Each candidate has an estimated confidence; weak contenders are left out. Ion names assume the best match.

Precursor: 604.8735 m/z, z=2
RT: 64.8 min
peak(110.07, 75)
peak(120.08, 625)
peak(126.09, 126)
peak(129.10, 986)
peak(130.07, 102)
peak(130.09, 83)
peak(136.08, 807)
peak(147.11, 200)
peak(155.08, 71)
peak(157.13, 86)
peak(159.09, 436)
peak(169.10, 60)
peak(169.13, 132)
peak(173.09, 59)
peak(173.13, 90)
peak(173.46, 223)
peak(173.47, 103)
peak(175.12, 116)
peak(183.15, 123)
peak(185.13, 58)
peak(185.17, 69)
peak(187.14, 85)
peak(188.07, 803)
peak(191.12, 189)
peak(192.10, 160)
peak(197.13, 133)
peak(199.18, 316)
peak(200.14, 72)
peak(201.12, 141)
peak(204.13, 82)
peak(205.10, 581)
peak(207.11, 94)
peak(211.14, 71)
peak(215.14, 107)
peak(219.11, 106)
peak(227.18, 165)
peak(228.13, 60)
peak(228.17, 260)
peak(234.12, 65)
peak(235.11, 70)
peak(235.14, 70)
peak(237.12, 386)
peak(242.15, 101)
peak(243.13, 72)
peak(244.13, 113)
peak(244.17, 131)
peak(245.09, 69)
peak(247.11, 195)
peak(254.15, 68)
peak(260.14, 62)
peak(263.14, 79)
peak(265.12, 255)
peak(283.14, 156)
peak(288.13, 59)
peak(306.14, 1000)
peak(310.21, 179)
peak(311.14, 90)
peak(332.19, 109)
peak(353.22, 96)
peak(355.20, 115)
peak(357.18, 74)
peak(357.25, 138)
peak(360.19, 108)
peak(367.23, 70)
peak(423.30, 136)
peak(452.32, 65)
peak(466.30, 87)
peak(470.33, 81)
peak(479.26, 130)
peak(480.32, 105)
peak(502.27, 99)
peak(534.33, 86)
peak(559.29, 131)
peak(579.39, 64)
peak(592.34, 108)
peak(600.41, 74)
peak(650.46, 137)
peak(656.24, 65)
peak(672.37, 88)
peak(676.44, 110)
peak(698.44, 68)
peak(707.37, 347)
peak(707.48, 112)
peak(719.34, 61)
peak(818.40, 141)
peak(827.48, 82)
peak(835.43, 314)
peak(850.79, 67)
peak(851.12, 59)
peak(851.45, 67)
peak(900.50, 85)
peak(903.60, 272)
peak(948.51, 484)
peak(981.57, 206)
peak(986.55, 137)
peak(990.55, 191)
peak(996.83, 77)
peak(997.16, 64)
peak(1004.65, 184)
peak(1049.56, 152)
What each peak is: 159.09 (Imm-W), 205.10 (y1+), 211.14 (b2-NH3+), 228.17 (b2+), 254.15 (internal GPV), 288.13 (y2-H2O+), 306.14 (y2+), 310.21 (internal PVL), 355.20 (internal GPVT), 367.23 (internal LGPV), 423.30 (internal PVLL), 480.32 (internal PVLLG), 502.27 (y4+), 559.29 (y5+), 650.46 (b6+), 672.37 (y6+), 707.48 (b7+), 903.60 (b9+), 981.57 (y9+), 1004.65 (b10+)
Rank 1: VKPVLLGPVTW
Estimated probability: 0.99
Mods: none
Chemical formula: C60H97N13O13
Theoretical neutral mass: 1207.7329 Da
Precursor error: -0.4 ppm
Share of listed intensity explained: 26%
Precursor neutral mass: 1207.732 Da

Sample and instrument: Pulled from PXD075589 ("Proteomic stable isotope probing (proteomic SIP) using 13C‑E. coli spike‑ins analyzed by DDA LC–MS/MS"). Sample conditions: organism: mouse gut microbiome with Escherichia coli spike-in; material: feces peptides spiked with E. coli peptides; treatment: 13C-labeled E. coli peptide spike-in; dose: 2 atom% 13C. Digested with trypsin. Instrument: Orbitrap Fusion, HCD.